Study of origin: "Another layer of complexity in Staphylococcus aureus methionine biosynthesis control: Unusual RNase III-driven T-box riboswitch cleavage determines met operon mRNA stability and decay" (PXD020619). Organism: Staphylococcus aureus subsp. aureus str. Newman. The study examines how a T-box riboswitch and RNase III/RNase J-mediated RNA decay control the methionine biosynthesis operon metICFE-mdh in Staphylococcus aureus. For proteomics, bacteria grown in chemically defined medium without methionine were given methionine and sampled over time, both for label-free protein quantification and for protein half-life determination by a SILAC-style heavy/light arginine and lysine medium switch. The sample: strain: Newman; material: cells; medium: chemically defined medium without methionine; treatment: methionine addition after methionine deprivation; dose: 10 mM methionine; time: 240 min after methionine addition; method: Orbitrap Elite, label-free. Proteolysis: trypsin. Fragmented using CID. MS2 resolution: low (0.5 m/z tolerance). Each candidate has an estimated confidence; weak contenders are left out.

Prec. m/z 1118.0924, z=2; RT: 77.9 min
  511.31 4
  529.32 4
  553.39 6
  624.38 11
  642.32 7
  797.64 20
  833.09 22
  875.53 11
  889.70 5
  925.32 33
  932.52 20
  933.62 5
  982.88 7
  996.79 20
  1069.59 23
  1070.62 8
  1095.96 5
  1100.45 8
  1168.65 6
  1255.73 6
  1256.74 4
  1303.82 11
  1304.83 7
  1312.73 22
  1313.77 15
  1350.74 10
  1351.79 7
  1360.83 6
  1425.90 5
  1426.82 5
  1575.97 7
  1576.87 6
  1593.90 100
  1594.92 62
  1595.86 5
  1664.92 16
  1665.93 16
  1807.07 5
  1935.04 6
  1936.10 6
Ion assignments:
b6-H2O	553.39
b7-H2O	624.38
b7	642.32
y15 2+	797.64
y16 2+	833.09
y7	875.53
y17 2+	889.70
y18 2+	925.32
y8	932.52
y8 isotope	933.62
b20 2+	996.79
y9	1069.59
y9 isotope	1070.62
y10	1168.65
y11	1255.73
y11 isotope	1256.74
b14	1303.82
b14 isotope	1304.83
y12	1312.73
y12 isotope	1313.77
b15	1360.83
y13	1425.90
y13 isotope	1426.82
y15-H2O	1575.97
y15	1593.90
y15 isotope	1594.92
y16	1664.92
y16 isotope	1665.93
Assignment: TGIDALAPALGSVHGPYK[Carbamidomethyl]GEPK [45%]; else TGIDALAPALGSVHGPYKGE[Carbamidomethyl]PK [20%]; else TGIDALAPALGSVHGPYKGEPK[Carbamidomethyl] [10%]; else something else [25%]
The doubt is over which residue is modified.